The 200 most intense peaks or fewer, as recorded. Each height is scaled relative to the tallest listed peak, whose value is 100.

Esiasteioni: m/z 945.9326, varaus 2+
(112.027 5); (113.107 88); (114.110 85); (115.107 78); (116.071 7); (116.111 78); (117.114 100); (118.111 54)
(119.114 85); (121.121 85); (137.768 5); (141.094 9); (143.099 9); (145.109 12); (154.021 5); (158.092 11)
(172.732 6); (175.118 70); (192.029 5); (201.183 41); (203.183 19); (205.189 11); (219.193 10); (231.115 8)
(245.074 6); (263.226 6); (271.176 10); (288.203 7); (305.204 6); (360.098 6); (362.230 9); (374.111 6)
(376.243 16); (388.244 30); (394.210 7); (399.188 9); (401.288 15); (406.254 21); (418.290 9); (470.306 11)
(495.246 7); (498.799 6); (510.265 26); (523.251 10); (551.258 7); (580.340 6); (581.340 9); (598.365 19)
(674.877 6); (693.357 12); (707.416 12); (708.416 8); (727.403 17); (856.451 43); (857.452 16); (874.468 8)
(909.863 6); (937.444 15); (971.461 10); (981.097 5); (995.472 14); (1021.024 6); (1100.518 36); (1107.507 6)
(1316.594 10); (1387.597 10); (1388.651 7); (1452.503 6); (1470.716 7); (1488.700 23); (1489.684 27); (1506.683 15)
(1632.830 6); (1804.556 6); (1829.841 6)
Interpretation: [iTRAQ8plex]-TATDEDEEQS[Phospho]LLR - firm
Elemental formula: C67[13C]7H124N20[15N]O34P | Precursor mass error: -3.0 ppm | Intensity explained: 67%
Annotated peaks:
113.107: reporter
114.110: reporter
115.107: reporter
116.111: reporter
117.114: reporter
118.111: reporter
119.114: reporter
121.121: reporter
158.092: y1-NH3
175.118: y1
271.176: y2-NH3
288.203: y2
360.098: int(DED)
401.288: y3
406.254: b1
470.306: y4-H3PO4
551.258: y4-NH3
598.365: y5-H3PO4
693.357: b4
727.403: y6-H3PO4
856.451: y7-H3PO4
857.452: y7-H3PO4 isotope
937.444: b6
971.461: y8-H3PO4
1100.518: y9-H3PO4
1316.594: y11-H3PO4
1387.597: y12-H3PO4

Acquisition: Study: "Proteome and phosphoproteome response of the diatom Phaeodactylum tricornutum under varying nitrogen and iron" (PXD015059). This one is from Phaeodactylum tricornutum. Sample details: material: cells; fraction: fraction 2. Data acquired on LTQ Orbitrap Velos.